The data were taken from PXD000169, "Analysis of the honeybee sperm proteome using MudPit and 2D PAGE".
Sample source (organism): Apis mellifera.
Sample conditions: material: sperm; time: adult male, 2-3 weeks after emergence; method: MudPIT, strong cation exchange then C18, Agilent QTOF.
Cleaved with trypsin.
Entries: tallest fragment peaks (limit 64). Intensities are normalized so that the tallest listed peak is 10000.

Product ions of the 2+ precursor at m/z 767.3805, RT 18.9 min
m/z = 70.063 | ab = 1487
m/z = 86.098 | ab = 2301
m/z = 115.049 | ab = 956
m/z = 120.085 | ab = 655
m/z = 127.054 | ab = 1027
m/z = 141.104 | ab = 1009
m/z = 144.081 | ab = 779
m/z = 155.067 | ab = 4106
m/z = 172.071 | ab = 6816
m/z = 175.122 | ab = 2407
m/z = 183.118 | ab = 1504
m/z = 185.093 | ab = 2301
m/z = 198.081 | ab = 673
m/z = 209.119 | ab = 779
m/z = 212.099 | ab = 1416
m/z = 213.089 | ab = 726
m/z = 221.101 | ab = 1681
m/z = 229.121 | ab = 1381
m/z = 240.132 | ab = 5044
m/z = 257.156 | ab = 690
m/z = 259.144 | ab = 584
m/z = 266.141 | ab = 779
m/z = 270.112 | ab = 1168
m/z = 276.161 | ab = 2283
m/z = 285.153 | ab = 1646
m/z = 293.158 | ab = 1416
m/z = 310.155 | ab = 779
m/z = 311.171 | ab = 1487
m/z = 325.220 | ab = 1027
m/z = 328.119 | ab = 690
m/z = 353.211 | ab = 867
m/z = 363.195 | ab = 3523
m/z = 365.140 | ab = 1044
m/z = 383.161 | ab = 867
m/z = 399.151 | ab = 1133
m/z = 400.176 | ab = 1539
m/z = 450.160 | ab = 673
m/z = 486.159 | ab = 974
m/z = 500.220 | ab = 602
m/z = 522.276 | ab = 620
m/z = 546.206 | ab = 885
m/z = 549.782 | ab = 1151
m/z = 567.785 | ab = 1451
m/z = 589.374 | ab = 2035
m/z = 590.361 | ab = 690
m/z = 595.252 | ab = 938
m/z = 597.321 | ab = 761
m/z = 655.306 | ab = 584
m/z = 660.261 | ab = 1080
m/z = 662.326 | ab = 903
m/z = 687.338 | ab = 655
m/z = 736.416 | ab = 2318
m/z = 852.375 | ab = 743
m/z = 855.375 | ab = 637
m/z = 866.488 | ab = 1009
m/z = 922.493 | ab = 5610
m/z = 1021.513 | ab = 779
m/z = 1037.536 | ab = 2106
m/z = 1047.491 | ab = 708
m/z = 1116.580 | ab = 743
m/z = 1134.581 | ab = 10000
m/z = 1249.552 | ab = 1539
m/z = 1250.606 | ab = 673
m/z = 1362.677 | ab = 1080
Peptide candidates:
- GNLDPDGEFIISTR | 99%
Modifications: none; Matched intensity: 58%; From protein: arginine kinase (LOC409807, A0A7M7IEQ0); Position in protein: 128-141; Precursor neutral mass: 1532.746 Da; Peptide ends: one end was not made by the enzyme
Fragment assignments:
175.12  y1 +R
276.16  y2 +T
363.20  y3 +S
589.37  y5 +II
736.42  y6 +F
922.49  y8 +GE
1037.54  y9 +D
1134.58  y10 +P
567.79  y10^2
1249.55  y11 +D
1362.68  y12 +L
172.07  b2 +GN
285.15  b3 +L
400.18  b4 +D
259.14  y2-NH3
1116.58  y10-H2O
383.16  b4-NH3
595.25  b6-NH3
144.08  a2
257.16  a3
185.09  internal DP-CO
213.09  internal DP
229.12  internal LD
399.15  internal PDGE
70.06  Imm-P
86.10  Imm-L/I